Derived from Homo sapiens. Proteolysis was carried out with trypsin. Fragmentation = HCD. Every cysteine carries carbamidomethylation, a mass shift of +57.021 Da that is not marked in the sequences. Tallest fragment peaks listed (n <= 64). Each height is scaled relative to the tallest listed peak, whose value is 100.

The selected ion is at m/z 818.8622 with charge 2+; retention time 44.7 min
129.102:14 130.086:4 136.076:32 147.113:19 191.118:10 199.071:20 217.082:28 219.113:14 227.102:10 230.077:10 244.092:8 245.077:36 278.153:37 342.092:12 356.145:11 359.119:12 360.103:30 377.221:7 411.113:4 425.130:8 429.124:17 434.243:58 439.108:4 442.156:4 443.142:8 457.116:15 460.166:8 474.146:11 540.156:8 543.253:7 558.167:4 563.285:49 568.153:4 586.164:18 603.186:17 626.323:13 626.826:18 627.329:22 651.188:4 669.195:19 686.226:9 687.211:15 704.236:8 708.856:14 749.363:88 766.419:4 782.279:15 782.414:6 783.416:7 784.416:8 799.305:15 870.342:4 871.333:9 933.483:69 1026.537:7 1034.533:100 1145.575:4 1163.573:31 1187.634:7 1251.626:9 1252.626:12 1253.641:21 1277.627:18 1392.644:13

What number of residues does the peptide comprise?
14 residues in total.

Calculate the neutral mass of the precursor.
It is 1635.710 Da, since (m/z − 1.00728) × 2 gives that value.

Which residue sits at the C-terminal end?
That is lysine (K).

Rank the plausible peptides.
N[Deamidated]EDNETLAWEGVMK, very high, 99%

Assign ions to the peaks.
129.102 → y1-H2O
130.086 → y1-NH3
147.113 → y1
217.082 → a2
230.077 → int. DN
244.092 → int. NE
245.077 → b2
278.153 → y2
342.092 → b3-H2O
359.119 → int. EDN
360.103 → b3
377.221 → y3
434.243 → y4
457.116 → b4-NH3
460.166 → int. DNET
474.146 → b4
563.285 → y5
586.164 → b5-NH3
603.186 → b5
686.226 → b6-H2O
687.211 → b6-NH3
704.236 → b6
749.363 → y6
799.305 → b7-H2O
870.342 → b8-H2O
871.333 → b8-NH3
933.483 → y8
1034.533 → y9
1163.573 → y10
1277.627 → y11
1392.644 → y12

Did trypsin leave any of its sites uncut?
No site was missed.

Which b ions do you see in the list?
b2, b3, b4, b5 and b6.